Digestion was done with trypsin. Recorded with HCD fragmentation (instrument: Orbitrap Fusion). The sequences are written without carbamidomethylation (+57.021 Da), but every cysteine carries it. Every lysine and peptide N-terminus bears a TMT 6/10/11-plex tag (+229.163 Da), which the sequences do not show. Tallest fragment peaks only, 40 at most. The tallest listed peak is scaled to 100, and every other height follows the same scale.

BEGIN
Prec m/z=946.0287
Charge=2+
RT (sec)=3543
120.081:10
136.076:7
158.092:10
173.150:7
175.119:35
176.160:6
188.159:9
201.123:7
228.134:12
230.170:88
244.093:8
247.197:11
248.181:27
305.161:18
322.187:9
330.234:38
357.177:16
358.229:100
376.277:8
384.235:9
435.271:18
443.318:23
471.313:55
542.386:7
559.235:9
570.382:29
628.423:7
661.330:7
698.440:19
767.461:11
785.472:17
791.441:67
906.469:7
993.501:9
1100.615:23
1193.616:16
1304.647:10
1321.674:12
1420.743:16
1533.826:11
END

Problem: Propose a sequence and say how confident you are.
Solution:
* QIVQSISDLNEIFR (prob. 99%)

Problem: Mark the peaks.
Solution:
175.12 → y1
322.19 → y2
435.27 → y3
791.44 → y6
906.47 → y7
993.50 → y8
1193.62 → y10
1321.67 → y11
1420.74 → y12
1533.83 → y13
358.23 → b1
471.31 → b2
570.38 → b3
698.44 → b4
785.47 → b5
1100.62 → b8
158.09 → y1-NH3
305.16 → y2-NH3
1304.65 → y11-NH3
767.46 → b5-H2O
330.23 → a1
443.32 → a2
542.39 → a3
201.12 → int SI
228.13 → int VQ
244.09 → int NE
357.18 → int LNE
120.08 → immonium F
230.17 → tag ion

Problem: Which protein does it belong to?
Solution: Syntaxin 16 (Stx16, D3Z9R7), residues 243 to 256; it is shared, with other genes numbering 1.

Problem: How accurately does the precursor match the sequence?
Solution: m/z calculated: 946.0280. Resulting error: +0.8 ppm.

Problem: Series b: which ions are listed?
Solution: b1, b2, b3, b4, b5 and b8.

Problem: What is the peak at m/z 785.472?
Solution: The identity of the m/z 785.472 peak is b5: the first 5 residues (QIVQS), charge 1+.